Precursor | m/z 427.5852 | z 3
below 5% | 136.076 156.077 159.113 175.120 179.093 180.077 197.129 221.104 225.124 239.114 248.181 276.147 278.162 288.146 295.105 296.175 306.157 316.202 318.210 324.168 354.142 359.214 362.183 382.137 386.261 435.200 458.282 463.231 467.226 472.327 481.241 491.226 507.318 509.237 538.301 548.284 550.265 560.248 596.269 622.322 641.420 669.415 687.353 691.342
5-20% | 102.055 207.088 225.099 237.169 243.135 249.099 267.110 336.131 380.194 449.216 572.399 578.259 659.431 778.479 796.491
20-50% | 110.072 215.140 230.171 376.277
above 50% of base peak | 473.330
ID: LEIEHSVPK[TMT6plex], probability 99%
PTMs: a TMT 6/10/11-plex tag on K9
Molecular formula: C55[13C]4H98N13[15N]O17
Monoisotopic mass: 1279.7339 Da
Bonds covered: 6 of 8
Source protein: Insulin-like growth factor 2 mRNA-binding protein 1 (IGF2BP1, Q9NZI8)
Protein's organism: Homo sapiens
Neutral mass: 1279.734 Da
Order not fixed by the main ion series: L1-E2, I3-E4
Ion assignments:
y1 376.277
y2 473.330
y2(2+) 237.169
y3 572.399
y4 659.431
y5 796.491
b2 243.135
b5 622.322
y4-18 641.420
y5-18 778.479
b2-18 225.124
b6-18 691.342
a2 215.140
internal-VP 197.129
internal-HS-18 207.088
internal-HS 225.099
internal-EH-28 239.114
internal-EH-18 249.099
internal-EH 267.110
internal-HSV-18 306.157
internal-HSV 324.168
internal-EHS-18 336.131
internal-EHS 354.142
internal-IEH-18 362.183
internal-IEH 380.194
internal-IEHS 467.226
internal-EIEH 509.237
imm E 102.055
imm H 110.072
intact tag 230.171

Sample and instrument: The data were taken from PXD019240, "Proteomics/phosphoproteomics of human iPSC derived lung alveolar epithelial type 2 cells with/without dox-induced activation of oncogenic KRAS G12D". The sample was obtained from Homo sapiens. Recorded for this sample: strain: iPSC line with NKX2-1 GFP and SFTPC tdTomato reporters; material: iPSC-derived alveolar epithelial type 2 cells; genotype: doxycycline-inducible KRAS G12D in AAVS1; extract: whole proteome; tmt mix: doxycycline vs vehicle. Peptides were generated by digestion with trypsin. The mass spectrometer was Q Exactive HF-X. Multiply charged fragments may be listed at their singly charged m/z, since the data were charge-deconvoluted.